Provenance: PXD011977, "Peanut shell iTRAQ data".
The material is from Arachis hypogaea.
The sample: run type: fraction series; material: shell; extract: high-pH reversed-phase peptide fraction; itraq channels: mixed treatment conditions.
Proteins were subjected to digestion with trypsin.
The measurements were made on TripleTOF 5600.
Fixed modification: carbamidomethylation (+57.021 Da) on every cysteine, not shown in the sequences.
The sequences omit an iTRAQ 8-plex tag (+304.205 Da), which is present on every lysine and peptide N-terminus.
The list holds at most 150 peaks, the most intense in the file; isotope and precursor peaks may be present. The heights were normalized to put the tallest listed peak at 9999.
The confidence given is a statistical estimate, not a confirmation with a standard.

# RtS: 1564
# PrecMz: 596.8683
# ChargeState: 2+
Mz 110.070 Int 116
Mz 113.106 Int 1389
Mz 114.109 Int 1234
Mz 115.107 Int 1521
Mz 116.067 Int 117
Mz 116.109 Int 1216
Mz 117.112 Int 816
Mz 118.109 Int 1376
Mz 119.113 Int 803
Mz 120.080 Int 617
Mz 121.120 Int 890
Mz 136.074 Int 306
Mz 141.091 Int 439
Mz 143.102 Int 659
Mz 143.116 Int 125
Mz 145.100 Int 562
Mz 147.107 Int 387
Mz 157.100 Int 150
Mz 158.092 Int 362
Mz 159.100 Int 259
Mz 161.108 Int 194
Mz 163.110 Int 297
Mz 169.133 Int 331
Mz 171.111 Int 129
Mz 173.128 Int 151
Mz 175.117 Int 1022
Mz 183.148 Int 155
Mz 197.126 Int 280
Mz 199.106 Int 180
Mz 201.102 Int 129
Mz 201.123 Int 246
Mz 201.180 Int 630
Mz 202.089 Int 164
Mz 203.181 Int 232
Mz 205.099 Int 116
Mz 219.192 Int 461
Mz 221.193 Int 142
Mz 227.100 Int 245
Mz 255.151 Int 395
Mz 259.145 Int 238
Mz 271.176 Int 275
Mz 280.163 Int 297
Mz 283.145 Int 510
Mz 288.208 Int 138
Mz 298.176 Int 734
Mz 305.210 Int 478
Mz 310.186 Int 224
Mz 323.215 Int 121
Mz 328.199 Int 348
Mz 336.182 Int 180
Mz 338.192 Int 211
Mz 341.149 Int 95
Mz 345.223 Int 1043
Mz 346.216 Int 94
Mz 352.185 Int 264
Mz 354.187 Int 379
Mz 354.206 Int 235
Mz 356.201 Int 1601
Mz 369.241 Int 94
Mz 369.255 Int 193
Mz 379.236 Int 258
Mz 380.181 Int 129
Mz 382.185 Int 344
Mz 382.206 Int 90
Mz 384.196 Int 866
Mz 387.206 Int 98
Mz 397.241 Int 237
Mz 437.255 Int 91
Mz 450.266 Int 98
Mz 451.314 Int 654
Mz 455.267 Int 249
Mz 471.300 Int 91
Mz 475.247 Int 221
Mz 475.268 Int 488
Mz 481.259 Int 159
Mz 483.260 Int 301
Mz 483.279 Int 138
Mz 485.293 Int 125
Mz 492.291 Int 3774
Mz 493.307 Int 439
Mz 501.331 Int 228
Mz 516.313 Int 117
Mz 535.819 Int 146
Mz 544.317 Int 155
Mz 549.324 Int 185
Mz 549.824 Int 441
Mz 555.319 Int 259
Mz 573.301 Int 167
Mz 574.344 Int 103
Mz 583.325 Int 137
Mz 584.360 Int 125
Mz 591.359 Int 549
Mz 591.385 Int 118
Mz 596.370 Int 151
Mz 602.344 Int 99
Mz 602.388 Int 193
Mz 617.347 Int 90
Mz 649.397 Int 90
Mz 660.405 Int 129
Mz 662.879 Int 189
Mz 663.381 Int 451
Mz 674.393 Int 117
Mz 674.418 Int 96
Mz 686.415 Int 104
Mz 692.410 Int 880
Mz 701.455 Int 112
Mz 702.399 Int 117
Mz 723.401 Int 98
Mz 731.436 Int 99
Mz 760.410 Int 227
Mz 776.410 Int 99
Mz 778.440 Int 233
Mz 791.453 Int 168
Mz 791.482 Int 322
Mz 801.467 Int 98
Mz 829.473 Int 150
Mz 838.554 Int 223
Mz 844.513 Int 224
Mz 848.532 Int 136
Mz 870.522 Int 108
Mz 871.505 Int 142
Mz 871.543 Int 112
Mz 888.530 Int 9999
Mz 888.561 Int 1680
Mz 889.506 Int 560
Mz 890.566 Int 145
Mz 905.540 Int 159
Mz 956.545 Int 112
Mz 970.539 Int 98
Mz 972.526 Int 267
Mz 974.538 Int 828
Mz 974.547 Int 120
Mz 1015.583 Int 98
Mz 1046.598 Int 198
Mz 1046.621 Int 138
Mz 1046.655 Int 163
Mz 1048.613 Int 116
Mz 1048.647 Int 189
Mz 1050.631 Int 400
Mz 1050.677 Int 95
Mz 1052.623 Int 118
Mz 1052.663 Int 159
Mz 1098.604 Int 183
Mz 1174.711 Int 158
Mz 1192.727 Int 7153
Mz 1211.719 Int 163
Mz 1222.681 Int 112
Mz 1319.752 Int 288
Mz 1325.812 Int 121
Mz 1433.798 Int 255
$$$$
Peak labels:
y1	175.117
y2	288.208
y3	345.223
y4	492.291
y5	591.359
y6	692.410
y7	791.482
b2	501.331
b3	602.388
b4	701.455
b5	848.532
b6	905.540
y1-NH3	158.092
y2-NH3	271.176
y3-NH3	328.199
y4-NH3	475.268
y5-NH3	574.344
y6-H2O	674.393
y6-NH3²⁺	338.192
b3-H2O	584.360
reporter ion	113.106
reporter ion	114.109
reporter ion	115.107
reporter ion	116.109
reporter ion	117.112
reporter ion	118.109
reporter ion	119.113
reporter ion	121.120
Possible identities: {"PVTVFGIR": "99%"}
Mods: only the fixed ones | Molecular formula: C49[13C]7H93N14[15N]O13 | Mass error: -5.2 ppm | Backbone bonds with an ion: 7 of 7 | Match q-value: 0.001 | Measured neutral mass: 1191.722 Da | Stretches of unproven order: none